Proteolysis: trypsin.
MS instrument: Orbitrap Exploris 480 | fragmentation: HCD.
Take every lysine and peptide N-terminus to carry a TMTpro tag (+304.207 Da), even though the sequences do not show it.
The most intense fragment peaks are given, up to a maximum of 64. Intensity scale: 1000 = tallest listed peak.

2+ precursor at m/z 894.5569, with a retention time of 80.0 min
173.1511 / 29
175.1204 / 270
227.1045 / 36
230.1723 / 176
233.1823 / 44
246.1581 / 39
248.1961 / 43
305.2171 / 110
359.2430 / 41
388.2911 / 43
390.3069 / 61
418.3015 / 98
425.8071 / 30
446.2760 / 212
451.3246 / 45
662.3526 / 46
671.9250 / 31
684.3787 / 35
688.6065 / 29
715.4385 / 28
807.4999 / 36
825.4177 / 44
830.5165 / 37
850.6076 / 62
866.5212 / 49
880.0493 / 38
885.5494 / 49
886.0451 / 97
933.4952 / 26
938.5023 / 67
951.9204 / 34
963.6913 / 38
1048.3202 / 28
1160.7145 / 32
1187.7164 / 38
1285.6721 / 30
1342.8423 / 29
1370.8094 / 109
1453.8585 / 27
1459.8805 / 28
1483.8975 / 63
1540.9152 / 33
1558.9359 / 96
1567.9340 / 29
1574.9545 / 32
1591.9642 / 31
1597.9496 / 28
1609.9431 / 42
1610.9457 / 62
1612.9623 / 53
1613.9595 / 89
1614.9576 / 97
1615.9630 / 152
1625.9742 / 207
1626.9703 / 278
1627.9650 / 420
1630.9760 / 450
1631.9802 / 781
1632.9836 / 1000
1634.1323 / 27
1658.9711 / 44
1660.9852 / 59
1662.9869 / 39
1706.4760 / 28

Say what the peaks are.
y1 +R	175.1204
y2 +A	246.1581
y3 +L	359.2430
y4 +S	446.2760
y6 +SE	662.3526
y7 +Y	825.4177
y8 +L	938.5023
y9 +K	1370.8094
b1 +I	418.3015
b2 +K	850.6076
b3 +L	963.6913
b6 +YSE	1342.8423
b6^2	671.9250
b7^2 +S	715.4385
b9^2 +LA	807.4999
a1	390.3069
precursor-H2O^2	885.5494
precursor-NH3^2	886.0451
intact tag	305.2171

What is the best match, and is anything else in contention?
IKLYSESLAR - firm

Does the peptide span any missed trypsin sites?
1, on the C-terminal side of K2.

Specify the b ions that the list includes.
b1, b2, b3, b6, b7 and b9.

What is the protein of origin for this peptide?
Rab GDP dissociation inhibitor alpha (Gdi1, P50396), residues 209 to 218; number of other genes with the same peptide: 1.

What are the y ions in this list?
y1, y2, y3, y4, y6, y7, y8 and y9.